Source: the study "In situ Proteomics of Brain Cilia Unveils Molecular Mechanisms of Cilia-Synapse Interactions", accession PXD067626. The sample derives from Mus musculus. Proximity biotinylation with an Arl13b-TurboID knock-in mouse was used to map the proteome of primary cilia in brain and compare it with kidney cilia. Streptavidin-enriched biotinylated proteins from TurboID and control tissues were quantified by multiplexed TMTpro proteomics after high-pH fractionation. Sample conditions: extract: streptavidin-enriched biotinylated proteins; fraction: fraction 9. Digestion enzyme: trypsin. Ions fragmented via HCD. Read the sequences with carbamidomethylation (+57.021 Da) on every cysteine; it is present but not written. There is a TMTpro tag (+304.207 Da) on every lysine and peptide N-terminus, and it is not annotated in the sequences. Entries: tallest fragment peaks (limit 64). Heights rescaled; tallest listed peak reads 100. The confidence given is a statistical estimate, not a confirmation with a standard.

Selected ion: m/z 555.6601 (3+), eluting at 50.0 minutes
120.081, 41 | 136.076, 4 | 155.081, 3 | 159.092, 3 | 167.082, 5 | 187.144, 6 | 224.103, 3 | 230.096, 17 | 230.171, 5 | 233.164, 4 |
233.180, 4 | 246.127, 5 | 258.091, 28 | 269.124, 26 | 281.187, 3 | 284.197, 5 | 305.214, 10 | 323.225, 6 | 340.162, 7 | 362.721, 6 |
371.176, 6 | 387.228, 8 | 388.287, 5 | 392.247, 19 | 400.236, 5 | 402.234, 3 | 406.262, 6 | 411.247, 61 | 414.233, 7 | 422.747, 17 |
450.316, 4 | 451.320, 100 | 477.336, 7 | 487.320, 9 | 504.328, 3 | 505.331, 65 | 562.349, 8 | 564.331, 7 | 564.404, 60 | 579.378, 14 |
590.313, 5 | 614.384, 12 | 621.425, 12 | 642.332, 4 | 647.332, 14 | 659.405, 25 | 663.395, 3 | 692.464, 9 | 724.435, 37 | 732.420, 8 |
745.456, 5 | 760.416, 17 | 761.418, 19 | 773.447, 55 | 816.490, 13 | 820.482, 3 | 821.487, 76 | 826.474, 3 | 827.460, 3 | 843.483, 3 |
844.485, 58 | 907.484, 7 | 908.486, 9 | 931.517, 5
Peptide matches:
  SLPGNAPCLK	confident, 99%
Mods: only the fixed ones
Molecular formula: C61[13C]14H127N15[15N]4O20S
Precursor mass error: +0.5 ppm
Matched intensity: 69%
Bond coverage: 8 of 9
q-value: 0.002
Species: Mus musculus
Observed mass: 1663.958 Da
Order not shown by the fragments: P3-G4
Fragment matches: 155.081: int PG, 230.096: int PC-CO, 258.091: int PC, 269.124: int PGN, 305.214: whole tag, 340.162: int PGNA, 362.721: y3++, 371.176: int PCL, 392.247: b1+, 411.247: y4++, 451.320: y1+, 477.336: a2+, 487.320: b2-H2O+, 505.331: b2+, 564.404: y2+, 659.405: b4+, 724.435: y3+, 745.456: a5+, 773.447: b5+, 816.490: a6+, 821.487: y4+, 826.474: b6-H2O+, 827.460: b6-NH3+, 844.485: b6+